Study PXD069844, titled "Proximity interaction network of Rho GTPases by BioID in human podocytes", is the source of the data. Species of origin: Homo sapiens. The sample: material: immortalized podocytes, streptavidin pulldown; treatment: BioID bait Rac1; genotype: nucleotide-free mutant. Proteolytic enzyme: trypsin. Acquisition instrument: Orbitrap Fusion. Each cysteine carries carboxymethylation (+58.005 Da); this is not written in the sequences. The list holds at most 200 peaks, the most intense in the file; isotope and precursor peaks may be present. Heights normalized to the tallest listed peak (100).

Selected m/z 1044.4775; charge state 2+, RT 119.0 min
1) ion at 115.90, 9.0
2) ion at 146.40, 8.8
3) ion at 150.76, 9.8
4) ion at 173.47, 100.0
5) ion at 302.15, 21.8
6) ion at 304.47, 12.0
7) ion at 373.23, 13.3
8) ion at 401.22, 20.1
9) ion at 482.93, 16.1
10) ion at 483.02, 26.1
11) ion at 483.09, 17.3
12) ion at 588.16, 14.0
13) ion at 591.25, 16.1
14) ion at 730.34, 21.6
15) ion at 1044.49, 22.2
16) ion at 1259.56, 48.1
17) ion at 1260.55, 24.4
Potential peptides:
1) GPFVEAEVPDVDLECPDAK, probability 0.90
Mods: only the fixed ones
Elemental formula: C91H138N20O34S
Explained intensity: 37%
Bond coverage: 5 of 18
From protein: Neuroblast differentiation-associated protein AHNAK (AHNAK, Q09666)
Protein positions: 1819-1837
Taxon: Homo sapiens
Neutral mass: 2086.940 Da
Order not shown by the fragments: G1-F3, E5-E7, P9-E14, C15-K19
Ion assignments: 302.15 (b(3)+), 401.22 (b(4)+), 591.25 (y(5)+), 730.34 (b(7)+), 1044.49 (precursor++), 1259.56 (y(11)+)